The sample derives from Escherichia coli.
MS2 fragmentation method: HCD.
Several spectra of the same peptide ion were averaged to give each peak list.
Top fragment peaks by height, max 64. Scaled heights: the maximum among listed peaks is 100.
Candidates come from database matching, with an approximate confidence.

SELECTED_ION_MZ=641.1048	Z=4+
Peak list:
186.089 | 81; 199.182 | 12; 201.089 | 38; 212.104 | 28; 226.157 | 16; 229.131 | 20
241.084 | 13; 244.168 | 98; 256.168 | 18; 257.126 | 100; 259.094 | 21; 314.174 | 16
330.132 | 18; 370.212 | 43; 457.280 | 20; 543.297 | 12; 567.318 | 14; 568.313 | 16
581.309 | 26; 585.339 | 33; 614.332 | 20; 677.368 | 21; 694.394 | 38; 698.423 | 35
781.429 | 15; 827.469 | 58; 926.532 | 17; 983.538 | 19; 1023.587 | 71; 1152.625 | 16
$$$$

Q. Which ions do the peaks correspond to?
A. 186.09 is b2; 201.09 is internal AE; 212.10 is internal PN; 226.16 is y2-H2O; 229.13 is a3; 241.08 is internal EE-H2O; 244.17 is y2; 256.17 is internal AAL; 257.13 is b3; 259.09 is internal EE; 314.17 is internal LAE; 330.13 is internal AEE; 370.21 is b4; 457.28 is y4; 543.30 is internal PNLFA; 567.32 is internal PVEIQ; 568.31 is y5-NH3; 581.31 is b6; 585.34 is y5; 614.33 is internal PNLFAA; 677.37 is b7-NH3; 694.39 is b7; 698.42 is y6; 781.43 is y14-NH3++; 827.47 is y7; 926.53 is y8; 983.54 is b10; 1023.59 is y9; 1152.63 is y10

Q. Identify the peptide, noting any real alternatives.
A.
1. NAALPNLFAALLAEEPVEIQNVPK [0.99]

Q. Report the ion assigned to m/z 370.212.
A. m/z 370.212 is labelled b4, which refers to the first 4 residues (NAAL), charge 1+.